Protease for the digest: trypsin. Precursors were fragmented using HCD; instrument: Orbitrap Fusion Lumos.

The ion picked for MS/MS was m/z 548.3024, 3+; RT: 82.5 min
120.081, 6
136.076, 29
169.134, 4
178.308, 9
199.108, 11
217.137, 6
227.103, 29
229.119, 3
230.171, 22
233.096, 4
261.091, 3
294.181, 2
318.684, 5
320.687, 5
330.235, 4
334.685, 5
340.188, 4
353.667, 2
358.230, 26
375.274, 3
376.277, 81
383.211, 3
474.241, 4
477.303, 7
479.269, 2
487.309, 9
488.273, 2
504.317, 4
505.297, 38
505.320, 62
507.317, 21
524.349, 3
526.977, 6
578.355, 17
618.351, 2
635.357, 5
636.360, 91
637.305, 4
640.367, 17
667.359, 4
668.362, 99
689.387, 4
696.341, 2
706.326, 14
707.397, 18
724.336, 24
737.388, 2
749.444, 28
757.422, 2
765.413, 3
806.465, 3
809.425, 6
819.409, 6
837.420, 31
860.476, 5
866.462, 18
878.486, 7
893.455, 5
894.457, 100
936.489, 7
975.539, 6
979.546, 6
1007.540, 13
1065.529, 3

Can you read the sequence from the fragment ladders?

Charge 3+ and m/z 548.3024 put the neutral mass of the precursor at 1641.885 Da.

y ions in order from the C-terminus, measured from water plus a proton (19.018):
y1 376.277: +357.259 = K(+229.16)
y2 505.320: +129.043 = E
y3 636.360: +131.040 = M
y4 749.444: +113.084 = L/I
y5 878.486: +129.042 = E
y6 975.539: +97.053 = P
The gap from the last y ion to the whole peptide (MH+) is 667.35, which corresponds to residues not identified by this step

The b ladder begins at 1.007 (a proton) and is read from the N-terminus:
b1 358.230: +357.223 = Q with the terminal +229.16
b2 505.297: +147.067 = F
b3 668.362: +163.065 = Y
b4 765.413: +97.051 = P
b5 894.457: +129.044 = E
b6 1007.540: +113.083 = L/I
From the last b ion up to MH+ less water: 617.34 = residues not identified by this step

(+229.16)-QFYPEIMEK(+229.16), calculated mass 1641.884 Da, is the peptide that was matched. Caveat: nothing in these steps tells L from I.

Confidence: almost certain
Assignments:
m/z 120.081: Imm-F
m/z 136.076: Imm-Y
m/z 199.108: internal PE-CO
m/z 227.103: internal PE
m/z 230.171: whole tag
m/z 233.096: internal ME-CO
m/z 261.091: internal ME
m/z 318.684: y3²⁺
m/z 330.235: a1
m/z 340.188: internal PEI
m/z 358.230: b1
m/z 376.277: y1
m/z 477.303: a2
m/z 479.269: y6-H2O²⁺
m/z 487.309: y2-H2O
m/z 488.273: y6²⁺
m/z 505.297: b2
m/z 505.320: y2
m/z 618.351: y3-H2O
m/z 636.360: y3
m/z 640.367: a3
m/z 668.362: b3
m/z 749.444: y4
m/z 765.413: b4
m/z 860.476: y5-H2O
m/z 866.462: a5
m/z 878.486: y5
m/z 894.457: b5
m/z 975.539: y6
m/z 979.546: a6
m/z 1007.540: b6